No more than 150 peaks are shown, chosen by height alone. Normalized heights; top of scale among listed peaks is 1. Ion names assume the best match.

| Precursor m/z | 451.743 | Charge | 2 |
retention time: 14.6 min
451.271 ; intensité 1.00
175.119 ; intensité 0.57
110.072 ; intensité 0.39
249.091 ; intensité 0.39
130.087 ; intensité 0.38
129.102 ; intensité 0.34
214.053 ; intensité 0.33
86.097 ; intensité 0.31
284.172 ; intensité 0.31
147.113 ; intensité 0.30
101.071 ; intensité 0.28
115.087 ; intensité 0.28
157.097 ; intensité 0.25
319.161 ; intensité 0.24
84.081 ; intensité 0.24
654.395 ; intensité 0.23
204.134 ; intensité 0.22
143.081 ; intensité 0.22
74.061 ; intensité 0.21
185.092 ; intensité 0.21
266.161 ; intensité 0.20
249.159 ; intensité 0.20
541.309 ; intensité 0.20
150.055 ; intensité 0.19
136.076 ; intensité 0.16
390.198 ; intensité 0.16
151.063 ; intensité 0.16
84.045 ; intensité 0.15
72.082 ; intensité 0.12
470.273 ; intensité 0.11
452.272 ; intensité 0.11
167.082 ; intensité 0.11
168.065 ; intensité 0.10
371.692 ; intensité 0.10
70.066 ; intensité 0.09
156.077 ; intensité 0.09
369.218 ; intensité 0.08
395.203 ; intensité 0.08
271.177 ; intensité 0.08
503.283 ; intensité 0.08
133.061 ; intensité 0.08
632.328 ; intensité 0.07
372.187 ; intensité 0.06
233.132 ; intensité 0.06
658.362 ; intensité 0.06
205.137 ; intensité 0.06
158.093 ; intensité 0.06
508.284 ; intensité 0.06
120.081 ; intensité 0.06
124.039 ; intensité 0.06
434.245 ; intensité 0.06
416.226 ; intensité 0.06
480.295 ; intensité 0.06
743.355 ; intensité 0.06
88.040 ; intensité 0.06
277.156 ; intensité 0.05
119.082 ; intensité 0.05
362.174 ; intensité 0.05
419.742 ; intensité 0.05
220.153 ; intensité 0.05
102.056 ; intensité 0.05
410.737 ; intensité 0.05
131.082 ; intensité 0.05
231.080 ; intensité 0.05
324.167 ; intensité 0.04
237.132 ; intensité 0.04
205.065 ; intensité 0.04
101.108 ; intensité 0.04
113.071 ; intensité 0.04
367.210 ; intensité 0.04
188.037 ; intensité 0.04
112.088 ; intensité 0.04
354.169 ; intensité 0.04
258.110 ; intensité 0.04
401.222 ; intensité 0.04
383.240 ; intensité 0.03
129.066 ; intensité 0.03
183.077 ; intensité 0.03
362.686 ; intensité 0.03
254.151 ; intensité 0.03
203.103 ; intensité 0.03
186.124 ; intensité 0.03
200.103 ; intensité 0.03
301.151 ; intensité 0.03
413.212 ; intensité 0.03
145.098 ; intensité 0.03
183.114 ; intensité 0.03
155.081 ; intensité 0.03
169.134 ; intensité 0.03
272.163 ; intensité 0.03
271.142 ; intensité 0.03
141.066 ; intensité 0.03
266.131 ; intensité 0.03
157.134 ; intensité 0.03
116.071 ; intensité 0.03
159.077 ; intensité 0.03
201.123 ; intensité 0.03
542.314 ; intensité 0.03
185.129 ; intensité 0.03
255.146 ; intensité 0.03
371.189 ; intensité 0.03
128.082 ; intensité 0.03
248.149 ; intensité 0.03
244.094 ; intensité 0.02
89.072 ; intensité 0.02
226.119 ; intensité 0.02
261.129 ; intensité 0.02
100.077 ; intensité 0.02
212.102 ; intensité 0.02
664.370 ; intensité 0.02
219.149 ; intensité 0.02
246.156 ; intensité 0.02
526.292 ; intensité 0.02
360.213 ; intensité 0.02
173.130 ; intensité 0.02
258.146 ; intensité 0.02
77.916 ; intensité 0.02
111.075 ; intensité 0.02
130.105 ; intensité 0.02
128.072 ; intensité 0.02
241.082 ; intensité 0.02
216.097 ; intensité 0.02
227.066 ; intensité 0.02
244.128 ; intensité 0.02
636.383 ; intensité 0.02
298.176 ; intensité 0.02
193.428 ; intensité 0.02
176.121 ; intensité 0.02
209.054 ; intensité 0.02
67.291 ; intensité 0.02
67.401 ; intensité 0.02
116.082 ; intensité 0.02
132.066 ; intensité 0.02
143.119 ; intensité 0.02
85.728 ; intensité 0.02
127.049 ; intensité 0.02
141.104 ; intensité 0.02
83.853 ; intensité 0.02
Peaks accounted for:
ion	m/z
y1	147.113
y2	284.172
y3	383.240
y4	470.273
y5	541.309
y6	654.395
y7(2+)	401.222
b2	249.091
b3	362.174
y1-H2O	129.102
y1-NH3	130.087
y2-H2O	266.161
y6-H2O	636.383
y7-CH4SO(2+)	369.218
b2-CH4SO	185.092
b2-H2O	231.080
b3-CH4SO	298.176
a1	74.061
precursor-CH4SO(2+)	419.742
int(IAS-H2O)	254.151
int(ASV)	258.146
int(IAS)	272.163
int(SVH)	324.167
int(ASVH)	395.203
imm. V	72.082
imm. K-NH3	84.081
imm. L/I	86.097
imm. K	101.108
imm. H	110.072
imm. H isotope	111.075
y1-H2O isotope	130.105
y5 isotope	542.314
First choice: TM(+15.99)IASVHK
Posterior probability: 0.99
Modified residues: oxidation on M2 | Explained intensity: 36% | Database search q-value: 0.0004 | From protein: Asparagine synthetase [glutamine-hydrolyzing] (asns-2, Q21463) | Residues: 217-224 | Species: Caenorhabditis elegans | Stretches of unproven order: none

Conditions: The study's record names Caenorhabditis elegans and Homo sapiens. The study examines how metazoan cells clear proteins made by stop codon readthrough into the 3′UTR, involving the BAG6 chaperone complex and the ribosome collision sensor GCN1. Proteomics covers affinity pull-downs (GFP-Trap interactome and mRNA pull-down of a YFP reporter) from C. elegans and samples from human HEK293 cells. The digestion used trypsin. Spectra from Q Exactive HF, fragmentation method HCD.